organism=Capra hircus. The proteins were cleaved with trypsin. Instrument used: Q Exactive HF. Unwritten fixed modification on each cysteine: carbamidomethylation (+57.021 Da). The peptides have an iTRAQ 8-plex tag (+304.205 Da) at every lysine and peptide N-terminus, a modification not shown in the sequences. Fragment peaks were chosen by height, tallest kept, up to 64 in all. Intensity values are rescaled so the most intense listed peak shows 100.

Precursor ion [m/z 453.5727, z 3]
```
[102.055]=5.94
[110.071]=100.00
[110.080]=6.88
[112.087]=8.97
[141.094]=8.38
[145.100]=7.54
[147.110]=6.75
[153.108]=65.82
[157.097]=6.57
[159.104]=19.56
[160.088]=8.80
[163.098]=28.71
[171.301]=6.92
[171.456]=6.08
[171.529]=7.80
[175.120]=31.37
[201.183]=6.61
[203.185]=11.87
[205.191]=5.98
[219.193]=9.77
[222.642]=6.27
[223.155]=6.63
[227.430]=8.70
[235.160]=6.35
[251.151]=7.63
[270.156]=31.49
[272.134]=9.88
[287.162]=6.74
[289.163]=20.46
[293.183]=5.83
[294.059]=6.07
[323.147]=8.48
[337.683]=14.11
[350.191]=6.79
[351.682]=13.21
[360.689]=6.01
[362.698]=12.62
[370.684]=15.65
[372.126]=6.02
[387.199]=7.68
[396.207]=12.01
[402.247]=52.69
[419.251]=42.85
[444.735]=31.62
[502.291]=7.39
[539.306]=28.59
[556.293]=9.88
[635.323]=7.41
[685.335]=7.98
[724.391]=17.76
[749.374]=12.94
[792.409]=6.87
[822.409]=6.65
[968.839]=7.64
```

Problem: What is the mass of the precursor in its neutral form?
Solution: Computed: 1357.696 Da. Method: (m/z − 1.00728) × 3.

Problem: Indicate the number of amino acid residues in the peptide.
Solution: 10 residues.

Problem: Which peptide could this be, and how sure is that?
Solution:
- NTDGGAHLNR - 0.99

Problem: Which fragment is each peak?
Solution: [(175.120, "y1"), (289.163, "y2"), (402.247, "y3"), (539.306, "y4"), (270.156, "y4²⁺"), (724.391, "y7"), (362.698, "y7²⁺"), (419.251, "b1"), (635.323, "b3"), (749.374, "b5"), (272.134, "y2-NH3"), (502.291, "b2-H2O"), (223.155, "int HL-CO"), (251.151, "int HL"), (323.147, "int GGAH"), (110.071, "imm(H)"), (112.087, "imm(R-NH3)")]

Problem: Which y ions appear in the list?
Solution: y1, y2, y3, y4 and y7.